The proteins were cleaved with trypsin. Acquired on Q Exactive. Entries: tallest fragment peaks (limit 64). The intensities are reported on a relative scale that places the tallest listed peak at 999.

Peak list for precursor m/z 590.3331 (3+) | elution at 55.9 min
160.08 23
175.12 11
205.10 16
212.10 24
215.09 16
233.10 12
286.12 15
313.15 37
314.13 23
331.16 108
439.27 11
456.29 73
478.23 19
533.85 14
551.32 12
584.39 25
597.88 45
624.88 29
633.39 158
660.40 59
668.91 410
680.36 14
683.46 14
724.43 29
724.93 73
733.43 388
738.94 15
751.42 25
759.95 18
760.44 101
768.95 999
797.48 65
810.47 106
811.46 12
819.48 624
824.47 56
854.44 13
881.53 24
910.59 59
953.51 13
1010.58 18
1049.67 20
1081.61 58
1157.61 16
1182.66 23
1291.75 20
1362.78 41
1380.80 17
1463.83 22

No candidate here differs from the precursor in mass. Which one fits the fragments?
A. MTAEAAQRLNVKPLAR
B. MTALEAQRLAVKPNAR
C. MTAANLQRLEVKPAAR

A: MTAEAAQRLNVKPLAR. Per candidate, the matched b and y ions number 13 for A, 5 for B and 5 for C.

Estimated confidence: 99%
Explained peaks: y1 (175.12); a2 (205.10); b2-H2O (215.09); b2 (233.10); b3-H2O (286.12); y4-NH3 (439.27); y4 (456.29); y9++ (533.85); y5 (584.39); y10++ (597.88); y11-NH3++ (624.88); y11++ (633.39); y12-NH3++ (660.40); y12++ (668.91); y6 (683.46); y13-H2O++ (724.43); y13-NH3++ (724.93); y13++ (733.43); y14-H2O++ (759.95); y14-NH3++ (760.44); y14++ (768.95); y15-H2O++ (810.47); y15++ (819.48); y8 (910.59); y9-NH3 (1049.67)